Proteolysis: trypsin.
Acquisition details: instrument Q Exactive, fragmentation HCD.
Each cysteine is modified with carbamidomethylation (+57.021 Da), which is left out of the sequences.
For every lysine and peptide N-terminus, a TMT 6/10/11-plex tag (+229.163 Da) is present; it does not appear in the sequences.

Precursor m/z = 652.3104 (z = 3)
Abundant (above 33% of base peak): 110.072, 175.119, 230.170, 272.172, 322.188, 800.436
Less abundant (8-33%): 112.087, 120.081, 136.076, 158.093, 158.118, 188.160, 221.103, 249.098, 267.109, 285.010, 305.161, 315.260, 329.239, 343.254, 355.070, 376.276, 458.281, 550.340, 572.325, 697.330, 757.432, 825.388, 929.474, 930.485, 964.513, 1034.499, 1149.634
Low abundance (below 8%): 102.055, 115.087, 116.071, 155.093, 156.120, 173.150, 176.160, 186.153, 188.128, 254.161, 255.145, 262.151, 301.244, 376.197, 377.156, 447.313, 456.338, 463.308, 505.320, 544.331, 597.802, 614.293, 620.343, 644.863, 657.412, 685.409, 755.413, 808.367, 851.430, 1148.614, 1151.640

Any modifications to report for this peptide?
Yes. The peptide carries the following: oxidation on M9.

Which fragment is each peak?
230.17 intact tag; 110.07 immonium H; 175.12 y1; 800.44 b5; 322.19 y2; 572.33 b3; 697.33 y5-64; 158.09 y1-17; 329.24 b1; 930.49 b6 isotope; 929.47 b6; 825.39 y6-64; 120.08 immonium F; 458.28 b2; 136.08 immonium Y; 112.09 immonium R-17; 305.16 y2-17; 808.37 b11-18^2+; 597.80 b8^2+; 301.24 a1; 614.29 y4; 544.33 a3; 102.06 immonium E; 685.41 b4; 657.41 a4

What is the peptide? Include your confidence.
VENLDEHQM(+15.99)YEFR
Conf.: 99%